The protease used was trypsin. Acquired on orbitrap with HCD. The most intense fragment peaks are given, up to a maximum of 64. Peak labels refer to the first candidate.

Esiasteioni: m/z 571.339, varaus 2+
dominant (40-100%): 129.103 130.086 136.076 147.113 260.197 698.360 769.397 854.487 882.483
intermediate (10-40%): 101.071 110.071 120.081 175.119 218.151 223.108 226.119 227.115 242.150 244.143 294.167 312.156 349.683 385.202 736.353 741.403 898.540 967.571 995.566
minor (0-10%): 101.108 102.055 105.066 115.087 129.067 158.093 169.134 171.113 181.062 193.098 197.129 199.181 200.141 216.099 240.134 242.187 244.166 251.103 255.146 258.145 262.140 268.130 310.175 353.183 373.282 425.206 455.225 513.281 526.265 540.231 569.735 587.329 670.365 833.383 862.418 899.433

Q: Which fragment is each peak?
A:
147.113 y1
260.197 y2
373.282 y3
898.540 y9
244.143 b2
513.281 b5
698.360 b7
349.683 b7 2+
769.397 b8
385.202 b8 2+
882.483 b9
995.566 b10
129.103 y1-H2O
130.086 y1-NH3
242.187 y2-H2O
227.115 b2-NH3
670.365 a7
741.403 a8
854.487 a9
967.571 a10
455.225 int PATGQ
526.265 int PATGQA
101.071 Q immonium
101.108 K immonium

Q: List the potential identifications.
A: SRPATGQALLK (confidence 0.99)